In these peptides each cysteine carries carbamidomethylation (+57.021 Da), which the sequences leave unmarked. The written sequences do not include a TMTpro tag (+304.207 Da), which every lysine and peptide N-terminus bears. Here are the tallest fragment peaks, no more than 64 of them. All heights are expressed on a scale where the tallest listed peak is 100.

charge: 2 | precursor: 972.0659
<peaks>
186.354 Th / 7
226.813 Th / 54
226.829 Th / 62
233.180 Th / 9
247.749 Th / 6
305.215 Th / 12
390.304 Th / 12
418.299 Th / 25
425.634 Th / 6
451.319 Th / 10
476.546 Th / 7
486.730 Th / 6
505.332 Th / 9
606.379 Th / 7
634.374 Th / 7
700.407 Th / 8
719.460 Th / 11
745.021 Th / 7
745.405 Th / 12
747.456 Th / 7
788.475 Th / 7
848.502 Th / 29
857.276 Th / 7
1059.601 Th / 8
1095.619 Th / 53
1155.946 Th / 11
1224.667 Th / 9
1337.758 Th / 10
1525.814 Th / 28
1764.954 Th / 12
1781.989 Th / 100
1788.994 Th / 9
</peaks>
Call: LSTLEPNINLLQAGR
Conf.: probable
Next best: none close
Modified residues: only the fixed ones | Formula: C79[13C]7H148N22[15N]2O26 | Monoisotopic mass: 1942.1172 Da | Precursor mass error: +0.0 ppm | From protein: Putative auxin-regulated protein (Bd1990, Q6MLL7) | Position in protein: 135-149 | Species: Bdellovibrio bacteriovorus | Measured neutral mass: 1942.117 Da | Order not shown by the fragments: P6-N7, I8-R15
Peaks accounted for: 305.215 is whole tag, 390.304 is a1+, 418.299 is b1+, 505.332 is b2+, 606.379 is b3+, 719.460 is b4+, 848.502 is b5+, 1059.601 is b7+, 1095.619 is y10+, 1224.667 is y11+, 1337.758 is y12+, 1525.814 is y14+

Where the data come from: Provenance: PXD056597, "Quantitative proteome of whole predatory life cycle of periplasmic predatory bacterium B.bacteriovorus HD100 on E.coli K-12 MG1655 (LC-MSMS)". Sample species: Bdellovibrio bacteriovorus HD100. Sample details: strain: HD100 and K-12 MG1655; material: cell pellet; genotype: wild type; medium: Ca/HEPES buffer. Digestion of the proteins employed trypsin. Instrument | Orbitrap Fusion Lumos.